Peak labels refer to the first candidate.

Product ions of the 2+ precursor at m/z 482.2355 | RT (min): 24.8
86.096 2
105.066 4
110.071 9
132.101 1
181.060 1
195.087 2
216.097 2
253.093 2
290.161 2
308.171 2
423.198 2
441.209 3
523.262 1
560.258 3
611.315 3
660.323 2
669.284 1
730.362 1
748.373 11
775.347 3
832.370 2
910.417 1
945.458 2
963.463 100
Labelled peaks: imm L/I = 86.10, imm H = 110.07, y1+ = 132.10, b2+ = 216.10, internal HGI = 308.17, y4-H2O+ = 423.20, y4+ = 441.21, b5+ = 523.26, y6+ = 611.32, b6+ = 660.32, y7-H2O+ = 730.36, y7+ = 748.37, b7+ = 775.35, b8+ = 832.37, p+ = 963.46
Proposed peptide: SQHGIHDGL
Conf.: 0.99
Modifications: none; Monoisotopic mass: 962.4570 Da; Bonds covered: 6 of 8; Protein match: Ubiquilin-1 (UBQLN1, Q9UMX0); Location: 92-100; Neutral mass: 962.456 Da; Order taken from the database: S1-Q2, G4-I5

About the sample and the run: The sample was taken from Homo sapiens. Recorded for this sample: run type: fraction series; strain: SK-N-MC expressing HLA-A*02:01; material: cells; health: Ewing sarcoma; treatment: untreated; extract: HLA class I peptides (bb7.2 immunoprecipitation); fraction: 2. Keep in mind that nobody digested this sample with a protease before measuring it. Instrument of acquisition: Orbitrap Fusion.